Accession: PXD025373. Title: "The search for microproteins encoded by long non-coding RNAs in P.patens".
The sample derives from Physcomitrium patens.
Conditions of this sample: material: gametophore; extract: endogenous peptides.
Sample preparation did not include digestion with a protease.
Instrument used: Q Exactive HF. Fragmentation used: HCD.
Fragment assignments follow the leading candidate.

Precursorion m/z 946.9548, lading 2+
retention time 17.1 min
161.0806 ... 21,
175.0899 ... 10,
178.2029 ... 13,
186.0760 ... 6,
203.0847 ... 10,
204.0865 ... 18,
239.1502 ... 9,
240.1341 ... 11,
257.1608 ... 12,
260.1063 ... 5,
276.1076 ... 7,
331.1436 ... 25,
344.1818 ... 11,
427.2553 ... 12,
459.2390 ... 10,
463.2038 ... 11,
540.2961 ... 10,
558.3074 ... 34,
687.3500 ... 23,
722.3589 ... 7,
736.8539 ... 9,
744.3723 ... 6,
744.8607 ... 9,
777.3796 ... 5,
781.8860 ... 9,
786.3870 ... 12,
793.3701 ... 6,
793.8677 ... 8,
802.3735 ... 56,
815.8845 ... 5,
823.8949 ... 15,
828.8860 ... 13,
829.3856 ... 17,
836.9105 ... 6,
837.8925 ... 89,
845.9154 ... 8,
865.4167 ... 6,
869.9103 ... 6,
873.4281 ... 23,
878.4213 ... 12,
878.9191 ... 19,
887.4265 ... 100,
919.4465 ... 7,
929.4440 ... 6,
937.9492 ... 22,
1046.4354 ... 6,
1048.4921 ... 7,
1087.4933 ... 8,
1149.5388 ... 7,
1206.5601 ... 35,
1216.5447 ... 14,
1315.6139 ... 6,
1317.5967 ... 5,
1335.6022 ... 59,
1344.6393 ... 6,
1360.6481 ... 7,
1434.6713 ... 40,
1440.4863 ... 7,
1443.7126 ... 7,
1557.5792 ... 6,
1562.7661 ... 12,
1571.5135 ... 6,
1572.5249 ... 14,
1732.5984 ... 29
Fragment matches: 919.45 y8, 1048.49 y9, 1149.54 y10, 1206.56 y11, 1335.60 y12, 1434.67 y13, 1562.77 y14, 781.89 y14²⁺, 845.92 y15²⁺, 203.08 b2, 331.14 b3, 459.24 b4, 558.31 b5, 687.35 b6, 744.37 b7, 1360.65 b12, 744.86 b13²⁺, 802.37 b14²⁺, 837.89 b15²⁺, 887.43 b16²⁺, 1317.60 y12-H2O, 836.91 y15-H2O²⁺, 540.30 b5-H2O, 793.37 b14-H2O²⁺, 828.89 b15-H2O²⁺, 829.39 b15-NH3²⁺, 878.42 b16-H2O²⁺, 878.92 b16-NH3²⁺, 175.09 a2, 937.95 precursor-H2O²⁺, 257.16 int(QK), 260.11 int(MQ), 793.87 b14-H2O²⁺ M+1
First choice: AMQKVEGTERETQDAVT (99%)
PTMs: none
Monoisotopic mass: 1891.8946 Da
Precursor error: +0.3 ppm
Matched intensity: 69%
Bonds covered: 13 of 16
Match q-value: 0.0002
Source protein: Uncharacterized protein (LOC112274375, A0A2K1IRI1)
Protein positions: 90-106
Taxon: Physcomitrium patens
Order taken from the database: A1-M2, R10-T12